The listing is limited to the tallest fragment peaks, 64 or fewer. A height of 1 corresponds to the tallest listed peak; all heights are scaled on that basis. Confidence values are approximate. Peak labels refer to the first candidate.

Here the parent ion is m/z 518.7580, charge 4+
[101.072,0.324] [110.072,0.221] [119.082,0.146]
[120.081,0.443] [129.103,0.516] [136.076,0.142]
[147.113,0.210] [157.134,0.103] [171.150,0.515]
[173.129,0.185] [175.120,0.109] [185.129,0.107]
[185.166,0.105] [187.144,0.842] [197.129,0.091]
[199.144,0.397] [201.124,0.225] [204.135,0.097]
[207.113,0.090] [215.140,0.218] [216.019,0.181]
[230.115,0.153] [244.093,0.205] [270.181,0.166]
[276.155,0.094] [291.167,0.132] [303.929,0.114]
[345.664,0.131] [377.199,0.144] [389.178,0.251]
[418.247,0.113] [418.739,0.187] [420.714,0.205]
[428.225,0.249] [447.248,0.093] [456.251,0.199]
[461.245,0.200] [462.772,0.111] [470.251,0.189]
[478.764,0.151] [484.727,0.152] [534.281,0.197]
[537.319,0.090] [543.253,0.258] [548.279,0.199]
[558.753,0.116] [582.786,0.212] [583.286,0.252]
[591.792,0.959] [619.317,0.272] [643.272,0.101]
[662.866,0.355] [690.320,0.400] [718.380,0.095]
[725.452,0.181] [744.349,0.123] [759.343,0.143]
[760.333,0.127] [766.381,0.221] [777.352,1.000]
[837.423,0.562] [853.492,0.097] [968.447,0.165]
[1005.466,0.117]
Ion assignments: {"y1+": 147.113, "y2+": 204.135, "y3+": 291.167, "y4+": 428.225, "y5+": 543.253, "y6+": 690.320, "y6++": 345.664, "y7+": 777.352, "y7++": 389.178, "y9+": 1005.466, "b2+": 215.140, "b5+": 537.319, "b7++": 377.199, "b8++": 420.714, "b9++": 470.251, "b10++": 534.281, "b11++": 591.792, "y1-H2O+": 129.103, "y7-H2O+": 759.343, "y7-NH3+": 760.333, "y10-NH3++": 558.753, "b2-H2O+": 197.129, "b9-H2O++": 461.245, "b11-H2O++": 582.786, "b11-NH3++": 583.286, "a2+": 187.144, "internal IS-CO": 173.129, "internal IS": 201.124, "internal QD": 244.093, "Imm-Q": 101.072, "Imm-H": 110.072, "Imm-F": 120.081}
Interpretation: TLKGHTDSVQDISFDHSGK
ID confidence: confident
Alternatives: none
Formula: C88H138N26O32; Calculated monoisotopic mass: 2070.9970 Da; Precursor mass error: +2.8 ppm; Cleavages seen: 14 of 18; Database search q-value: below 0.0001; Protein match: Platelet-activating factor acetylhydrolase IB subunit beta (Pafah1b1, P63005); Protein positions: 145-163; Measured neutral mass: 2071.003 Da; Stretches of unproven order: T1-L2, K3-H5, T6-D7

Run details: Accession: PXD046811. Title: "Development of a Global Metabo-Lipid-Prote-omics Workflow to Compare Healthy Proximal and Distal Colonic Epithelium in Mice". Sample from Mus musculus. The protease here was trypsin. Note that the data were acquired on Q Exactive HF-X with HCD fragmentation.